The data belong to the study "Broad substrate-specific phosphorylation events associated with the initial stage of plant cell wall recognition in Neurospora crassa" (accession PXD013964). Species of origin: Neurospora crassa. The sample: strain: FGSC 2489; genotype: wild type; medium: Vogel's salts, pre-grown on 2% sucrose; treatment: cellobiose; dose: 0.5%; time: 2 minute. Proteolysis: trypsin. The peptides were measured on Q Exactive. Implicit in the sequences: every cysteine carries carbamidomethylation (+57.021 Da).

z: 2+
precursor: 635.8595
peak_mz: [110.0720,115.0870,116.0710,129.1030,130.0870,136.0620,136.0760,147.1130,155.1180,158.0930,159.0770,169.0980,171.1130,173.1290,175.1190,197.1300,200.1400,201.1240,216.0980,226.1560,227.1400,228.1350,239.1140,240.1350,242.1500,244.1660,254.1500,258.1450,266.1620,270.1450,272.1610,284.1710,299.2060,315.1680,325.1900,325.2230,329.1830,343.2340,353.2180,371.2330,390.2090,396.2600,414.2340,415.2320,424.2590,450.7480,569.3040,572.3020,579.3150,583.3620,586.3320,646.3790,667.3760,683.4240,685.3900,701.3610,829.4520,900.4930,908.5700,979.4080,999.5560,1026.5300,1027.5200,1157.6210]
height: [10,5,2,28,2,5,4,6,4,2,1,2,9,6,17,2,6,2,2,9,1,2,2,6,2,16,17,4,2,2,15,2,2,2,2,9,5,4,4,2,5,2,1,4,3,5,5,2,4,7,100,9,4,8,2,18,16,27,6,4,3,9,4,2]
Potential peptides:
  LGTVAKDPVSQR (99%)
Elemental formula: C54H95N17O18; Monoisotopic mass: 1269.7041 Da; Share of listed intensity explained: 68%; Backbone bonds with an ion: 9 of 11; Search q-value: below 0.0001; Protein: HAD-superfamily hydrolase (cut-1, V5IM63); Location: 353-364; Neutral mass: 1269.704 Da; Order taken from the database: P8-V9, S10-Q11
Fragment matches: 586.3320 y5, 900.4930 y8, 701.3610 y6, 254.1500 b3-18, 175.1190 y1, 829.4520 y7, 244.1660 a3, 272.1610 b3, 171.1130 b2, 240.1350 int GTV-18, 173.1290 int TV-28, 200.1400 int AK, 329.1830 int GTVA, 450.7480 y8^2+, 390.2090 y3, 569.3040 y5-17, 667.3760 b7-18, 353.2180 b4-18, 579.3150 y11^2+, 258.1450 int GTV, 415.2320 y7^2+, 343.2340 a4, 424.2590 b5-18, 999.5560 y9, 315.1680 int AKD, 201.1240 int TV, 371.2330 b4, 685.3900 b7, 216.0980 int SQ, 299.2060 int VAK, 158.0930 y1-17, 1157.6210 y11, 197.1300 int PV, 159.0770 int GT, 414.2340 int VAKD